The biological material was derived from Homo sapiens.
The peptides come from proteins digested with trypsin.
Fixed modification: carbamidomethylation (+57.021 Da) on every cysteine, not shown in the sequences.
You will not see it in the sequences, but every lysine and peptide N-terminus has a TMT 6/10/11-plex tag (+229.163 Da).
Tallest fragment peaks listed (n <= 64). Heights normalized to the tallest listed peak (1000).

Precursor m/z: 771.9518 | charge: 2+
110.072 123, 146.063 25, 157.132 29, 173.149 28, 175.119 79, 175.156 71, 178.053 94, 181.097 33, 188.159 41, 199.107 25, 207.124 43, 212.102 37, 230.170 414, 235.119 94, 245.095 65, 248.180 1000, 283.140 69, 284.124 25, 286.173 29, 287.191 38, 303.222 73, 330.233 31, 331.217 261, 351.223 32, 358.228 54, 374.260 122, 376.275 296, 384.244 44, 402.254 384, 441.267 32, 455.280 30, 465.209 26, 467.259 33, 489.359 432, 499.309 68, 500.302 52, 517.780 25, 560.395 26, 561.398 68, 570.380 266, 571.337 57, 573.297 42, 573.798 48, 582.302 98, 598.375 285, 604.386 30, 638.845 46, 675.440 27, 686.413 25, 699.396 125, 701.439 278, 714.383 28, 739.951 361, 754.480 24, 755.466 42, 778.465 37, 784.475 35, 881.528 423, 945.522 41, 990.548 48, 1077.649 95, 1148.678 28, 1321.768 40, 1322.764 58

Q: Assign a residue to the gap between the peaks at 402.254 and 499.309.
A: It works out to 97.055, which fits proline (P) (residue mass 97.053).

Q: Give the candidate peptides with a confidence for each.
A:
- TAPVPM(+15.99)PDLK | secure

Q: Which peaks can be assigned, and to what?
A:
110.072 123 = n/a, 146.063 25 = n/a, 157.132 29 = n/a, 173.149 28 = n/a, 175.119 79 = n/a, 175.156 71 = n/a, 178.053 94 = n/a, 181.097 33 = n/a, 188.159 41 = n/a, 199.107 25 = n/a, 207.124 43 = n/a, 212.102 37 = n/a, 230.170 414 = intact tag, 235.119 94 = n/a, 245.095 65 = n/a, 248.180 1000 = n/a, 283.140 69 = n/a, 284.124 25 = n/a, 286.173 29 = n/a, 287.191 38 = n/a, 303.222 73 = a(1), 330.233 31 = n/a, 331.217 261 = b(1), 351.223 32 = n/a, 358.228 54 = n/a, 374.260 122 = a(2), 376.275 296 = y(1), 384.244 44 = b(2)-18, 402.254 384 = b(2), 441.267 32 = n/a, 455.280 30 = n/a, 465.209 26 = n/a, 467.259 33 = n/a, 489.359 432 = y(2), 499.309 68 = b(3), 500.302 52 = n/a, 517.780 25 = n/a, 560.395 26 = n/a, 561.398 68 = n/a, 570.380 266 = a(4), 571.337 57 = n/a, 573.297 42 = n/a, 573.798 48 = n/a, 582.302 98 = n/a, 598.375 285 = b(4), 604.386 30 = y(3), 638.845 46 = n/a, 675.440 27 = n/a, 686.413 25 = n/a, 699.396 125 = n/a, 701.439 278 = y(4), 714.383 28 = n/a, 739.951 361 = p-64(2+), 754.480 24 = n/a, 755.466 42 = n/a, 778.465 37 = b(6)-64, 784.475 35 = y(5)-64, 881.528 423 = y(6)-64, 945.522 41 = y(6), 990.548 48 = b(8)-64, 1077.649 95 = y(8)-64, 1148.678 28 = n/a, 1321.768 40 = n/a, 1322.764 58 = n/a

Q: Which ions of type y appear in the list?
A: y1, y2, y3, y4 and y6.

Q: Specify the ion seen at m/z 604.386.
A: The peak at m/z 604.386 comes from y(3), that is, the last 3 residues (DLK), charge 1+.

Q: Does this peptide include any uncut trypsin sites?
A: It has none.

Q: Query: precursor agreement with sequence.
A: The m/z should be 771.9519 in theory, so the error is -0.2 ppm.